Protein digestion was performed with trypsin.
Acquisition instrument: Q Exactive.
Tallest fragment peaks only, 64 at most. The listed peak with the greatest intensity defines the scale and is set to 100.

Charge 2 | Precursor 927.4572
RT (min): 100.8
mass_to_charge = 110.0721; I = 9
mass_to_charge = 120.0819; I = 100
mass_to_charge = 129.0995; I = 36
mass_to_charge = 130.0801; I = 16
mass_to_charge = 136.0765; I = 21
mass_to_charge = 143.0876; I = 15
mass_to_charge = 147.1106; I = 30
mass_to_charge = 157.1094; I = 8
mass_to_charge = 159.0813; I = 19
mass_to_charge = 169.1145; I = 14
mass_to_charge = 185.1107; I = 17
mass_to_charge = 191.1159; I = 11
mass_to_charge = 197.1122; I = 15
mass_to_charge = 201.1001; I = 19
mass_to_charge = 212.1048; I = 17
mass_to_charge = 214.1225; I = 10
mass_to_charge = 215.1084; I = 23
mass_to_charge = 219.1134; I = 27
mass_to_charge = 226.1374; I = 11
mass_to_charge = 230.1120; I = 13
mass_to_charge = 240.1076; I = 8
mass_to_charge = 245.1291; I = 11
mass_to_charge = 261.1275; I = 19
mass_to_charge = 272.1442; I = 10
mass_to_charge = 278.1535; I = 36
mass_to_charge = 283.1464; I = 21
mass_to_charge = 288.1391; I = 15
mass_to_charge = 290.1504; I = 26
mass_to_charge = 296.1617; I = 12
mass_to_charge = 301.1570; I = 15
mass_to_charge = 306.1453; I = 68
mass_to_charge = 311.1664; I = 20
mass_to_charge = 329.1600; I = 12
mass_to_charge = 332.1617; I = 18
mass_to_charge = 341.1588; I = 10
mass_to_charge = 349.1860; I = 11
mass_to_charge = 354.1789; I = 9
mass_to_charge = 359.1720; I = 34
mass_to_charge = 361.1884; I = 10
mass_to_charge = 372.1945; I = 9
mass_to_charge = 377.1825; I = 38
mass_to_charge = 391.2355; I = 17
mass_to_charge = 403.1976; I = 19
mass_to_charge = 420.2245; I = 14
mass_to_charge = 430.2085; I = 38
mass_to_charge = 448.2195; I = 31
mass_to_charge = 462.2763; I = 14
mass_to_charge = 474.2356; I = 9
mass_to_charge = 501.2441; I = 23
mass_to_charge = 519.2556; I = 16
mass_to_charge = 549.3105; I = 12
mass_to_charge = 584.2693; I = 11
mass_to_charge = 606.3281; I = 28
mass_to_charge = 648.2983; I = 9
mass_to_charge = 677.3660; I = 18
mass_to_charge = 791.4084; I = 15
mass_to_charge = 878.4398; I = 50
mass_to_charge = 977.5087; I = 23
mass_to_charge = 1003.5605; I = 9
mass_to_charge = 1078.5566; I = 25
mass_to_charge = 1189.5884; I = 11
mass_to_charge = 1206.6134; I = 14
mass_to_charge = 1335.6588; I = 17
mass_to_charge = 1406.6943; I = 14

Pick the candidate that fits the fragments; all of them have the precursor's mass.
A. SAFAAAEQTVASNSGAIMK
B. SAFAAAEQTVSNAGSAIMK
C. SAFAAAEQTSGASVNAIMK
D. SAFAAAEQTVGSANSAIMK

B, peptide SAFAAAEQTVSNAGSAIMK.

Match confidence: 99%
Peak labels: 147.1106: y1, 278.1535: y2, 391.2355: y3, 462.2763: y4, 549.3105: y5, 606.3281: y6, 677.3660: y7, 791.4084: y8, 878.4398: y9, 977.5087: y10, 1078.5566: y11, 1206.6134: y12, 1335.6588: y13, 1406.6943: y14, 306.1453: b3, 377.1825: b4, 448.2195: b5, 519.2556: b6, 648.2983: b7, 261.1275: y2-NH3, 1189.5884: y12-NH3, 359.1720: b4-H2O, 430.2085: b5-H2O, 501.2441: b6-H2O, 349.1860: a4, 420.2245: a5, 191.1159: int. AF-CO, 212.1048: int. QT-H2O, 219.1134: int. AF, 230.1120: int. QT, 290.1504: int. AFA, 361.1884: int. AFAA, 120.0819: Imm-F